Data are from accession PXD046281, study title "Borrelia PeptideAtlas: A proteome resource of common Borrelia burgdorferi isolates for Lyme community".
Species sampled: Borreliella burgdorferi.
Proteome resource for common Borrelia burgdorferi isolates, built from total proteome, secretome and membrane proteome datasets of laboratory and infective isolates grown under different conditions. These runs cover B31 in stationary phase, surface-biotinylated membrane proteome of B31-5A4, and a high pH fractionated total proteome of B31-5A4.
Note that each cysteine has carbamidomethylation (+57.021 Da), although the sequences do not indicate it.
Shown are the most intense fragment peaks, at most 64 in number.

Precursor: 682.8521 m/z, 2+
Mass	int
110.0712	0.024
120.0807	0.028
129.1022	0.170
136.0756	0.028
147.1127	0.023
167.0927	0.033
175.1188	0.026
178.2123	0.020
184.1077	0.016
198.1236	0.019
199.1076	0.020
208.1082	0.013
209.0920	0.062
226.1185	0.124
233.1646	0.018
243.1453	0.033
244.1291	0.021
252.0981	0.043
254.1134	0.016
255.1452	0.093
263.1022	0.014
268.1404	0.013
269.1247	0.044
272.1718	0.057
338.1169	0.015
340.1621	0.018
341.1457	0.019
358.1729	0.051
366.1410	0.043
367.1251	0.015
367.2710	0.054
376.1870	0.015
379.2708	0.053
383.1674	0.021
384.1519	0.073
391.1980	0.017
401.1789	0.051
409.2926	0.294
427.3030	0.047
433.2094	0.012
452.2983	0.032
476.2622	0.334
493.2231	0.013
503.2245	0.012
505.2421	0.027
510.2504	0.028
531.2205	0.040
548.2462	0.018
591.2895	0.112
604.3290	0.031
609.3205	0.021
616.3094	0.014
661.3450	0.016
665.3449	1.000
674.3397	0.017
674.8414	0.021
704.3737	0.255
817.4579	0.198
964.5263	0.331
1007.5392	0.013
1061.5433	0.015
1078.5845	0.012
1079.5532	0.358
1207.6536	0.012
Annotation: y9 at 1079.5532, y4 at 476.2622, y8 at 964.5263, y6 at 704.3737, y7 at 817.4579, y5 at 591.2895, y2-NH3 at 255.1452, y2 at 272.1718, y10++ at 604.3290, Imm-F at 120.0807, y1 at 175.1188, prec-NH3++ isotope at 674.8414, internal KD at 244.1291, internal KDF at 391.1980, prec-NH3++ at 674.3397, internal DFI at 376.1870, y9-H2O at 1061.5433, internal DF at 263.1022, internal LDGF at 433.2094, y10 at 1207.6536
Peptide call: (+42.01)-N(+0.98)KDFILDGFPR [90%]
PTMs: acetylation on the N-terminus and deamidation on N1 | Theoretical neutral mass: 1363.6772 Da | Measured neutral mass: 1363.690 Da | Residues whose order the peaks leave open: G8-F9